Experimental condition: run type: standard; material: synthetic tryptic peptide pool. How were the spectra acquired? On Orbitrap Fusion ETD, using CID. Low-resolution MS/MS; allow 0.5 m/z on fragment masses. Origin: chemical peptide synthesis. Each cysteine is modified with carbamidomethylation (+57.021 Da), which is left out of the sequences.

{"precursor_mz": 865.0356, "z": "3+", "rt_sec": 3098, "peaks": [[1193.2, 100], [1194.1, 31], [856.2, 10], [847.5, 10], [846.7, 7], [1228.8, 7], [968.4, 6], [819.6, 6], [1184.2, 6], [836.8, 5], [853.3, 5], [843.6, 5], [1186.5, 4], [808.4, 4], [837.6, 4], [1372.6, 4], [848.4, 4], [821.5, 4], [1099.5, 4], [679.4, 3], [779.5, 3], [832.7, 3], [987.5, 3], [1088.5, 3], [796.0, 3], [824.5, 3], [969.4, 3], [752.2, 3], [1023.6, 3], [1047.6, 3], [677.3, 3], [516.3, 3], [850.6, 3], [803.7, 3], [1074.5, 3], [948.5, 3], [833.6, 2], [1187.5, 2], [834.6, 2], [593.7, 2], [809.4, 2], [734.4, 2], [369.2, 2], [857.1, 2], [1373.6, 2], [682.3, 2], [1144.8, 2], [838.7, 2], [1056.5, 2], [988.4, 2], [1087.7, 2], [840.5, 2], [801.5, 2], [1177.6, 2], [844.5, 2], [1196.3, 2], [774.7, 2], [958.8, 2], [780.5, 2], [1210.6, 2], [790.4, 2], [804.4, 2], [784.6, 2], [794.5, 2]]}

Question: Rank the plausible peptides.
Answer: HAPLEEFYSFGESMCEYFGHR (very high, 99%)

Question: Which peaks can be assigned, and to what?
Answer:
  369.2 y3
  516.3 y4
  677.3 b6
  679.4 y5
  808.4 y6
  809.4 y6 M+1
  824.5 b7
  968.4 y7
  987.5 b8
  988.4 b8 M+1
  1023.6 y16++
  1056.5 b9-H2O
  1074.5 b9
  1099.5 y8
  1186.5 y9
  1187.5 y9 M+1
  1193.2 y19++
  1228.8 y20++
  1372.6 y11
  1373.6 y11 M+1

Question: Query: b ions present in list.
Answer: b6, b7, b8 and b9.

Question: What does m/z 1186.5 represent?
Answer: m/z 1186.5 is y9: the last 9 residues (SMCEYFGHR), charge 1+.